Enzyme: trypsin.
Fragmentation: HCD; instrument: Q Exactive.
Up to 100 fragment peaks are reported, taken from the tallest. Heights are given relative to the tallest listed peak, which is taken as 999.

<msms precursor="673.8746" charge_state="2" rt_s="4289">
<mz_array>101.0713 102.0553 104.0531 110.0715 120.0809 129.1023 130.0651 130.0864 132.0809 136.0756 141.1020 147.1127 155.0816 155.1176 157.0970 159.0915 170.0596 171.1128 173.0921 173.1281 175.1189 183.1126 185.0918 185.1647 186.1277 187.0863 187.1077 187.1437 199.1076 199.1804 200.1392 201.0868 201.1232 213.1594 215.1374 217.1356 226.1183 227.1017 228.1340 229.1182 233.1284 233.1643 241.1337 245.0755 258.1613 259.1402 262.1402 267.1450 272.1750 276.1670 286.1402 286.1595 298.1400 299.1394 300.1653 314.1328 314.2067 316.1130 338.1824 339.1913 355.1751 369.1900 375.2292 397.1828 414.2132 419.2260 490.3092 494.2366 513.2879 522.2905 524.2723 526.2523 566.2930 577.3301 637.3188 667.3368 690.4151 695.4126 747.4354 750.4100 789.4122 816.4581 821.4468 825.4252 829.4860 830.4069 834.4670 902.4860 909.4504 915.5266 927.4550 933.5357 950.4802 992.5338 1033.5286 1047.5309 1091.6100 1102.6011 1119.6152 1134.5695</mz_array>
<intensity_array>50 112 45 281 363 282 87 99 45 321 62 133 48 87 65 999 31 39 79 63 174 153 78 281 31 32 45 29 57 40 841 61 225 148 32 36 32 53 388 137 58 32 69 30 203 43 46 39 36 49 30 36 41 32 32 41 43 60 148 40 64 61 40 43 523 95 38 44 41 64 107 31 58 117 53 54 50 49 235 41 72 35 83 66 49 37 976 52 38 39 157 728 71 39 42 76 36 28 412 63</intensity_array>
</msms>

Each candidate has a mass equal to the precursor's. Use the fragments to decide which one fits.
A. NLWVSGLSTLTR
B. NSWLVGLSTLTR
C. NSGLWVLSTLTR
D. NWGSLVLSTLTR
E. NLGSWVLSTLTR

Answer: A, NLWVSGLSTLTR. How many b and y ions does each candidate match? 10 for A, 5 for B, 4 for C, 4 for D and 6 for E.

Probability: 99%
Marked peaks: 175.1189 -> y1 | 276.1670 -> y2 | 577.3301 -> y5 | 690.4151 -> y6 | 747.4354 -> y7 | 834.4670 -> y8 | 933.5357 -> y9 | 1119.6152 -> y10 | 228.1340 -> b2 | 414.2132 -> b3 | 259.1402 -> y2-17 | 816.4581 -> y8-18 | 915.5266 -> y9-18 | 397.1828 -> b3-17 | 200.1392 -> a2 | 171.1128 -> int. GL | 173.1281 -> int. LS-28 | 183.1126 -> int. LS-18 | 187.1077 -> int. VS | 187.1437 -> int. TL-28 | 201.1232 -> int. LS | 215.1374 -> int. TL | 159.0915 -> Imm-W